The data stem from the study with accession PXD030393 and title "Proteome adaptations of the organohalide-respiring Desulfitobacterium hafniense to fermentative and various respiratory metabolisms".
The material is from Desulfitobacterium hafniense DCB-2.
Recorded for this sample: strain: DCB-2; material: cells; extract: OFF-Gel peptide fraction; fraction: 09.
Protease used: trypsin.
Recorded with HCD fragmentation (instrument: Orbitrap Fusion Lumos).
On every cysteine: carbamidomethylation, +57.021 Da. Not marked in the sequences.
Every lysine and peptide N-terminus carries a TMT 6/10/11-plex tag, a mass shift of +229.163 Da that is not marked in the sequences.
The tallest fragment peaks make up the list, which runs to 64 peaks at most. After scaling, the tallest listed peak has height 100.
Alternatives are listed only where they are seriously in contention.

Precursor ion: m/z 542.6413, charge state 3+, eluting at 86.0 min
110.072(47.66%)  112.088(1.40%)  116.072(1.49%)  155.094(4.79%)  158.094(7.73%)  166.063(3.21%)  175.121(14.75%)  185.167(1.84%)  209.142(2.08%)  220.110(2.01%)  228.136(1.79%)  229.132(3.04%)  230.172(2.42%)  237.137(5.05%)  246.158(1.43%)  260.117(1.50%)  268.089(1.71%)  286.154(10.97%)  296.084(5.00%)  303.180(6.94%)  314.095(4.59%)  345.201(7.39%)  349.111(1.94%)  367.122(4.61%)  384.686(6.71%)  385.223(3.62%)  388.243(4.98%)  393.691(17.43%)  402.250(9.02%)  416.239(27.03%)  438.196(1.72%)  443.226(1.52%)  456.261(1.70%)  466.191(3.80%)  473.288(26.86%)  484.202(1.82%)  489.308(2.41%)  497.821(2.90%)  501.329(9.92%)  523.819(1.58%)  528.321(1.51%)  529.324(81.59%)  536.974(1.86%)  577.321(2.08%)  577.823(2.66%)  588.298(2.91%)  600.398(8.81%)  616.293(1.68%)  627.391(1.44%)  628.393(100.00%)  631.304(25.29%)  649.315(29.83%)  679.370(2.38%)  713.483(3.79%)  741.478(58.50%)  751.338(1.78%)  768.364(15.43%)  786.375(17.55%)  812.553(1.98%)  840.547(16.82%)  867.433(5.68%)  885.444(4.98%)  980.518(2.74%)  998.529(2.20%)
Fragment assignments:
110.07: H immonium
112.09: R-NH3 immonium
158.09: y1-NH3
175.12: y1
228.14: int AVG
229.13: y2-NH3
230.17: whole tag
246.16: y2
286.15: y3-NH3
303.18: y3
314.10: int H[Oxidation]C
345.20: b1
385.22: y4-NH3
388.24: a2
393.69: y7 2+
402.25: y4
416.24: b2
443.23: y8 2+
456.26: y5-NH3
473.29: y5
484.20: int VH[Oxidation]CA
501.33: a3
529.32: b3
577.32: b8 2+
577.82: b8 2+ M+1
600.40: a4
616.29: y6-NH3
628.39: b4
713.48: a5
741.48: b5
786.38: y7
812.55: a6
840.55: b6
885.44: y8
998.53: y9
Shortlist:
  DALVLVH[Oxidation]CAVGAR | 75%
Observed mass: 1624.902 Da